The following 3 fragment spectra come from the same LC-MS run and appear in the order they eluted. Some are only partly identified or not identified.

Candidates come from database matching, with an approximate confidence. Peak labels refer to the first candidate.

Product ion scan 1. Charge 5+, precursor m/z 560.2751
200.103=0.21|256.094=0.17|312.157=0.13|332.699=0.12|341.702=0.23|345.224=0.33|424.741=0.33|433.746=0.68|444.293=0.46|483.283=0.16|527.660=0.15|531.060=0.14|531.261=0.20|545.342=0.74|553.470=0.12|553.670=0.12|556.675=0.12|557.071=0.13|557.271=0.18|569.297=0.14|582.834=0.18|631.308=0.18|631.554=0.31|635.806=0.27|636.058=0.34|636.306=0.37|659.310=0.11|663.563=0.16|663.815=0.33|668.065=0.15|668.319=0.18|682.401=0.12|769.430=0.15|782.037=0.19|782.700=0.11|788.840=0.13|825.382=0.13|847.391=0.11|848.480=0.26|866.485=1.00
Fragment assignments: 345.224 y3 +VAR, 444.293 y4 +V, 545.342 y5 +T, 682.401 y6 +H, 341.702 y6(2+), 769.430 y7 +S, 866.485 y8 +P, 433.746 y8(2+), 483.283 y9(2+) +V, 582.834 y11(2+) +AQ, 569.297 b5, 332.699 y6-H2O(2+), 848.480 y8-H2O, 424.741 y8-H2O(2+), 556.675 p-H2O(5+), 200.103 internal AQ, 312.157 internal PVD
Call: KPVDEYKDC[Glutathione]HLAQVPSHTVVAR 0.35

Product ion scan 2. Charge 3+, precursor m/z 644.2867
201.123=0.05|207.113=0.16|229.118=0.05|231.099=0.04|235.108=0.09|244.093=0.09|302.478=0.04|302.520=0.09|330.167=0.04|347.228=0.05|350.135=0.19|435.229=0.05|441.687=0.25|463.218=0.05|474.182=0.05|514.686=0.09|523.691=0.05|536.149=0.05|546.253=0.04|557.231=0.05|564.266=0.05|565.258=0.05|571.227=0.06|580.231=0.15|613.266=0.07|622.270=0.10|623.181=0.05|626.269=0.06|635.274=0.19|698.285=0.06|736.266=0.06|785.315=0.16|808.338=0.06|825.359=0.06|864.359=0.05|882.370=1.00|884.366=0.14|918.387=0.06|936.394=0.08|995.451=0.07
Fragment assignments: 347.228 y3 +SLK, 698.285 y5 +C[Cysteinyl]E, 785.315 y6 +S, 882.370 y7 +P, 441.687 y7(2+), 995.451 y8 +L, 235.108 b2 +YA, 350.135 b3 +D, 463.218 b4 +L, 564.266 b5 +T, 808.338 b7 +ED, 936.394 b8 +Q, 864.359 y7-H2O, 546.253 b5-H2O, 918.387 b8-H2O, 207.113 a2, 201.123 internal SL, 229.118 internal DL, 231.099 internal TE, 244.093 internal DQ, 330.167 internal DLT, 474.182 internal TEDQ, 536.149 internal PSC[Cysteinyl]E, 623.181 internal PSC[Cysteinyl]ES, 736.266 internal PSC[Cysteinyl]ESL
Call: YADLTEDQLPSC[Cysteinyl]ESLK 0.85
Molecular formula: C80H127N19O32S2 | Monoisotopic mass: 1929.8336 Da | Intensity explained: 70%

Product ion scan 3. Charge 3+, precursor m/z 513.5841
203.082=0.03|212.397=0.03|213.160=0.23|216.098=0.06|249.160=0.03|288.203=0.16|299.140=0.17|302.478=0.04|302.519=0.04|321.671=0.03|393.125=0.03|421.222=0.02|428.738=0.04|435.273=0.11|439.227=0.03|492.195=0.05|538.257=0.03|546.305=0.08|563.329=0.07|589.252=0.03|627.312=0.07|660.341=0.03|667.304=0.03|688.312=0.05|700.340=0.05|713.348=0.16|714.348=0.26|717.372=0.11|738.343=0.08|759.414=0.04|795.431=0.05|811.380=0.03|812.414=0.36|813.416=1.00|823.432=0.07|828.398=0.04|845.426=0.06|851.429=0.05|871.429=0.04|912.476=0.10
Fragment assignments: 538.257 y4, 667.304 y5 +E, 738.343 y6 +A, 851.429 y7 +L, 393.125 b3 +C[Cysteinyl]GL, 492.195 b4 +V, 589.252 b5 +P, 688.312 b6 +V
Call: C[Cysteinyl]GLVPVLAENYNK 0.40

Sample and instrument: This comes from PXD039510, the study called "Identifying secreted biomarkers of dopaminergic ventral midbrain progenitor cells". The specimen is from Homo sapiens. Conditions of this sample: method: label-free LC-MS/MS, Q Exactive HF-X. Enzyme used for proteolysis: trypsin. Fragmentation method: HCD.